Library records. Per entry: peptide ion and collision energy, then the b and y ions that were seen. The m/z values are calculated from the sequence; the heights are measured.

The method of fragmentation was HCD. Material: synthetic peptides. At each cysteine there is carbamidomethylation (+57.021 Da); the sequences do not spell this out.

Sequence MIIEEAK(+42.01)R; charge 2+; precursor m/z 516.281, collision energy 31
175.119 : 6 [y1+], 245.132 : 38 [b2+], 345.224 : 4 [y2+], 358.216 : 4 [b3+], 394.219 : 5 [y6++]
416.262 : 15 [y3+], 487.258 : 1 [b4+], 545.304 : 36 [y4+], 674.347 : 61 [y5+], 787.431 : 100 [y6+]
900.515 : 8 [y7+]

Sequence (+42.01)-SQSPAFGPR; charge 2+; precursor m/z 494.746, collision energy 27
175.119 : 7 [y1+], 258.108 : 12 [b2+], 272.172 : 5 [y2+], 322.679 : 27 [y6++], 329.193 : 20 [y3+]
345.140 : 14 [b3+], 366.195 : 7 [y7++], 430.225 : 3 [y8++], 476.262 : 15 [y4+], 513.230 : 4 [b5+]
547.299 : 7 [y5+], 644.352 : 100 [y6+], 731.383 : 51 [y7+], 859.442 : 5 [y8+]

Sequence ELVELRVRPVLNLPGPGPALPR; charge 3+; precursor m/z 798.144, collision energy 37
175.119 : 20 [y1+], 243.134 : 22 [b2+], 272.172 : 15 [y2+], 354.214 : 13 [y7++], 431.251 : 14 [y9++]
498.303 : 5 [b8++], 553.346 : 11 [y5+], 610.367 : 10 [y6+], 707.420 : 13 [y7+], 709.928 : 20 [b12++]
764.441 : 27 [y8+], 766.470 : 9 [b13++], 843.507 : 17 [b15++], 861.494 : 100 [y9+], 920.544 : 37 [b17++]
974.578 : 9 [y10+], 995.600 : 5 [b8+], 1004.589 : 20 [b19++], 1088.621 : 15 [y11+], 1201.705 : 7 [y12+]
1397.826 : 9 [y14+]

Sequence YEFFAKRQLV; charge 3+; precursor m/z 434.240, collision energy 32
118.086 : 32 [y1+], 293.113 : 23 [b2+], 322.216 : 9 [y5++], 357.735 : 28 [y6++], 431.269 : 47 [y7++]
504.803 : 56 [y8++], 515.330 : 22 [y4+], 569.324 : 35 [y9++], 643.425 : 36 [y5+], 714.462 : 100 [y6+]
861.531 : 55 [y7+]

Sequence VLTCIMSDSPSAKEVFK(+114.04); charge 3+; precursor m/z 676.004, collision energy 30
213.160 : 82 [b2+], 261.156 : 100 [y1+], 314.207 : 18 [b3+], 408.224 : 74 [y2+], 474.238 : 9 [b4+]
507.293 : 10 [y3+], 510.280 : 36 [y8++], 553.796 : 11 [y9++], 587.322 : 10 [b5+], 636.335 : 6 [y4+]
654.825 : 13 [y11++], 718.363 : 4 [b6+], 720.345 : 32 [y12++], 764.430 : 15 [y5+], 776.887 : 20 [y13++]
805.395 : 4 [b7+], 835.467 : 11 [y6+], 856.903 : 9 [y14++], 907.427 : 20 [y15++], 920.422 : 6 [b8+]
922.499 : 18 [y7+], 1019.552 : 49 [y8+], 1106.584 : 17 [y9+], 1221.611 : 8 [y10+], 1308.643 : 18 [y11+]
1439.683 : 17 [y12+]